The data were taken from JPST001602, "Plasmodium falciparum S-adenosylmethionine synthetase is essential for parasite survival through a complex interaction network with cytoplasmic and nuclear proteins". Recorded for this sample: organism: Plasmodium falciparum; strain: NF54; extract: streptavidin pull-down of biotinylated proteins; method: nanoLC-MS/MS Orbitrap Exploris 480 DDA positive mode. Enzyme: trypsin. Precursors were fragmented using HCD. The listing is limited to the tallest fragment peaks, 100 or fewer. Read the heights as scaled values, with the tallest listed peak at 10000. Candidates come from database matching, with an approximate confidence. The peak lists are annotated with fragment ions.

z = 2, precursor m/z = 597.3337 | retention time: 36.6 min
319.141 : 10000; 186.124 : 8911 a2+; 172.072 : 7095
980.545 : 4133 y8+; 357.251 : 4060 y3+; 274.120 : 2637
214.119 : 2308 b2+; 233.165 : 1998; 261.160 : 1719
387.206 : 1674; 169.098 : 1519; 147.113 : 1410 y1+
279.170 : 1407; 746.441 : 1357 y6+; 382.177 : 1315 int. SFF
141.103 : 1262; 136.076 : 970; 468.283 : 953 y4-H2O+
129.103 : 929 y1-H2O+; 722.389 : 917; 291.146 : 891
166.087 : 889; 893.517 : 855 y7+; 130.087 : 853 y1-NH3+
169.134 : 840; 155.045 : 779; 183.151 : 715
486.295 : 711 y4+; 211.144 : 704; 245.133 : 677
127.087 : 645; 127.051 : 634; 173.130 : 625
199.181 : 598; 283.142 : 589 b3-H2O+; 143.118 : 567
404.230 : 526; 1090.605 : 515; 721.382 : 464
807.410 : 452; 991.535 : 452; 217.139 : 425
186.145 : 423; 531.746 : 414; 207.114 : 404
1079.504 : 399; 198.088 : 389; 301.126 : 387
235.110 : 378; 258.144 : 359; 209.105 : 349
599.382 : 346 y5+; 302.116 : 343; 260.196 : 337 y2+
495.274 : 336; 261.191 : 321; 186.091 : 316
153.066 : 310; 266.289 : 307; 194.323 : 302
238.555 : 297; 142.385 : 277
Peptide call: NVSFFIEPIK, probability 99%
Modifications: none
Calculated monoisotopic mass: 1192.6492 Da
Precursor mass error: +3.0 ppm
Matched intensity: 37%
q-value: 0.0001
Measured neutral mass: 1192.653 Da